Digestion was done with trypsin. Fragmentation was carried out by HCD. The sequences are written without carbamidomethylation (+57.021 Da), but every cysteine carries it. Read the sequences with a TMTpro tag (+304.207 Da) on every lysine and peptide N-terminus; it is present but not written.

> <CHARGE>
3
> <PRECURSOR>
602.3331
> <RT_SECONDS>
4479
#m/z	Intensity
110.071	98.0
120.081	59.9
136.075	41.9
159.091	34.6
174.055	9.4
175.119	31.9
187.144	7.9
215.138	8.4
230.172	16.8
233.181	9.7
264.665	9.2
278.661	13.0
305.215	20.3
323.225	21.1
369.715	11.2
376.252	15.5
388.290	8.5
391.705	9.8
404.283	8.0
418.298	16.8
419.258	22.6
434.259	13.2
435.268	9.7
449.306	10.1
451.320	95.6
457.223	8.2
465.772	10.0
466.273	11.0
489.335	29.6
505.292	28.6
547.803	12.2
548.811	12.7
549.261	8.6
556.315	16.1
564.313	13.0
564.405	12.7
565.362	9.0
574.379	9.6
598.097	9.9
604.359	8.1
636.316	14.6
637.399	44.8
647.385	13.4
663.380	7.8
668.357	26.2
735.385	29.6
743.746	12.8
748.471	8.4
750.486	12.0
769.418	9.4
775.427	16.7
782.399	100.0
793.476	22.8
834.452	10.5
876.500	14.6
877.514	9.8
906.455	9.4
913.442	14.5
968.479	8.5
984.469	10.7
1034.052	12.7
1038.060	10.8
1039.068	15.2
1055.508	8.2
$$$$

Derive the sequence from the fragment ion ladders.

Taking the precursor at m/z 602.3331 with its charge of 3+, we get a neutral mass of 1803.977 Da.

y series (read from the C-terminus; start 19.018, water plus a proton):
y1 451.320: +432.302 = K(+304.21)
y2 637.399: +186.079 = W
y3 750.486: +113.087 = L/I
The whole peptide (MH+) lies 1054.50 above the last y ion, matching a gap (residues unknown)

From the N-terminus, the b series, with one proton (1.007) as its origin:
b1 434.259: +433.252 = E with the terminal +304.21
b2 505.292: +71.033 = A
b3 668.357: +163.065 = Y
b4 782.399: +114.042 = N
b5 913.442: +131.043 = M
b6 984.469: +71.027 = A
b7 1055.508: +71.039 = A
From the last b ion to the whole peptide (MH+ - H2O): 731.47 = a gap (residues unknown)

Peptide: EAYNMAALWK | calculated mass: 1803.984 Da. Caveat: nothing in these steps tells L from I.

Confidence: 0.99
Fragment ions: 451.320 [y1], 637.399 [y2], 750.486 [y3], 434.259 [b1], 505.292 [b2], 668.357 [b3], 782.399 [b4], 913.442 [b5], 984.469 [b6], 1055.508 [b7], 136.075 [immonium Y], 159.091 [immonium W], 305.215 [whole tag]